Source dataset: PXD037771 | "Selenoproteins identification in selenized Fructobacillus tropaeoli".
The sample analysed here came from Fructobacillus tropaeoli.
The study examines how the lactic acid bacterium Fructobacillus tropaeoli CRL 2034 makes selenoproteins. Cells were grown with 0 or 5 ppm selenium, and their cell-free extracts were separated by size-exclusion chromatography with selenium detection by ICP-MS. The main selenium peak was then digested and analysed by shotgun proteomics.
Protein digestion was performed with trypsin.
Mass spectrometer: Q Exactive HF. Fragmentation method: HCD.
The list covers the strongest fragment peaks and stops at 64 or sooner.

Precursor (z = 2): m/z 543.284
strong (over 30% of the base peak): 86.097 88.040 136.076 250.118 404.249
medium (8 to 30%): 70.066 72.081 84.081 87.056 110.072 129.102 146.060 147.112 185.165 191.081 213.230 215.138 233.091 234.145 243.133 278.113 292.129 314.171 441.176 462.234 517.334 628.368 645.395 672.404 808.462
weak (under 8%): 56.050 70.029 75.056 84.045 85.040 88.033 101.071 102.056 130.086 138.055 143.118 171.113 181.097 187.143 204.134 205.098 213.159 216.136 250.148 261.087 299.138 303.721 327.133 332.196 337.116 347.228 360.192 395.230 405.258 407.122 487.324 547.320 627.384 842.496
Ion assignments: 84.05 Imm-Q-17 | 84.08 Imm-K-17 | 86.10 Imm-L/I | 87.06 a1 | 101.07 Imm-Q | 129.10 y1-18 | 130.09 y1-17 | 136.08 Imm-Y | 143.12 IG-28 internal | 147.11 y1 | 171.11 IG internal | 216.14 y2-18 | 234.15 y2 | 250.12 a2 | 261.09 b2-17 | 278.11 b2 | 292.13 YQ internal | 299.14 YY-28 internal | 327.13 YY internal | 347.23 y3 | 404.25 y4 | 441.18 b3 | 462.23 YQIG internal | 517.33 y5 | 627.38 y6-18 | 628.37 y6-17 | 645.40 y6 | 808.46 y7
Top hit: NYYQIGLSK [very strong, 99%]
PTMs: none; Chemical formula: C50H76N12O15; Calculated monoisotopic mass: 1084.5553 Da; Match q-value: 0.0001; Organism: Fructobacillus tropaeoli; Measured neutral mass: 1084.553 Da